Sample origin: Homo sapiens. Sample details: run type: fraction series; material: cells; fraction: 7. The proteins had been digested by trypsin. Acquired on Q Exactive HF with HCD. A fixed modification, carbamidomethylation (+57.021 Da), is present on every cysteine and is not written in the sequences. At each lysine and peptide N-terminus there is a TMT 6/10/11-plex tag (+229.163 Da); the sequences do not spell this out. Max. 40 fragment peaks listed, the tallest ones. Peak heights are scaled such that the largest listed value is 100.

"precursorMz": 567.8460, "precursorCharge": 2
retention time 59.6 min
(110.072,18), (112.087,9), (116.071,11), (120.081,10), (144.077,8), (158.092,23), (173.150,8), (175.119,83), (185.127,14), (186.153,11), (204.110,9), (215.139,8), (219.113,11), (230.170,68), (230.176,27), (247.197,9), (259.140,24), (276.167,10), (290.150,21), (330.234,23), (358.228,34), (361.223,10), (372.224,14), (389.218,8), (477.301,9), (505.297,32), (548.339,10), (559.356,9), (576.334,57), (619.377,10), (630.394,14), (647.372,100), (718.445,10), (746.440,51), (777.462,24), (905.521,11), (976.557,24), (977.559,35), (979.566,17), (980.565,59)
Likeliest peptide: QFAAVLTR (almost certain)
Mods: only the fixed ones; Elemental formula: C49[13C]4H88N13[15N]O13; Monoisotopic mass: 1133.6760 Da; Explained intensity: 71%; Bonds covered: 7 of 7; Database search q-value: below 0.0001; From protein: Importin-4 (IPO4, Q8TEX9); Protein's organism: Homo sapiens; Precursor neutral mass: 1133.677 Da; Order taken from the database: none
Assigned peaks:
112.087 → imm R-NH3
120.081 → imm F
158.092 → y1-NH3
175.119 → y1
215.139 → internal-LT
219.113 → internal-FA
230.170 → tag ion
259.140 → y2-NH3
276.167 → y2
290.150 → internal-FAA
330.234 → a1
358.228 → b1
372.224 → y3-NH3
389.218 → internal-FAAV
477.301 → a2
505.297 → b2
548.339 → a3
559.356 → y5
576.334 → b3
619.377 → a4
630.394 → y6
647.372 → b4
718.445 → a5
746.440 → b5
777.462 → y7